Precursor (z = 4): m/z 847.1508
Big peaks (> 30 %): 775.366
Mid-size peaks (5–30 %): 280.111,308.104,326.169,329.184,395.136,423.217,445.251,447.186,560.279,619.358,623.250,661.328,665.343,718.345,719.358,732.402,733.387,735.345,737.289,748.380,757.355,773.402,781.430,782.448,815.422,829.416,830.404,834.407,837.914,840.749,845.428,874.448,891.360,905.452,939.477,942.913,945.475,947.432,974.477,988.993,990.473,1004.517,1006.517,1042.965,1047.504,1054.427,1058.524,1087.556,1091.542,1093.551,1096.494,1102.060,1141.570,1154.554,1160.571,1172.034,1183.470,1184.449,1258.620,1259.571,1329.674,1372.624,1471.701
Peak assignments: {"445.251": "y4", "560.279": "y5 +D", "661.328": "y6 +T", "718.345": "y7 +G", "775.366": "y8 +G", "874.448": "y9 +V", "945.475": "y10 +A", "1471.701": "y16", "939.477": "y20 2+", "988.993": "y21 2+ +V", "1102.060": "y23 2+ +PE", "308.104": "b2 +C[Carbamidomethyl]F", "395.136": "b3 +S", "623.250": "b5 +ID", "737.289": "b6 +N", "891.360": "b8 +PG", "1054.427": "b9 +Y", "1183.470": "b10 +E", "757.355": "y8-H2O", "845.428": "y18-H2O 2+", "1093.551": "y23-NH3 2+", "280.111": "a2", "326.169": "internal PEV", "447.186": "internal PGYE"}
What it could be:
* C[Carbamidomethyl]FSIDNPGYEPEVVAVHPGGDTVAVGGTDGNVR, 0.99
PTMs: carbamidomethylation on C1; Formula: C145H221N41O51S; Calculated monoisotopic mass: 3384.5681 Da; Precursor error: +1.8 ppm; Backbone bonds with an ion: 17 of 32; Organism: Mus musculus; Observed mass: 3384.574 Da; Order not shown by the fragments: C1-F2, I4-D5, P7-G8, P11-E12, V14-H17, P18-V23, G30-R33

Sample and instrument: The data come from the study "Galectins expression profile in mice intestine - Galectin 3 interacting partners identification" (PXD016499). Organism: Mus musculus. The sample: strain: C57BL/6; material: jejunum enterocytes. Digestion protease: trypsin. Fragmented by HCD.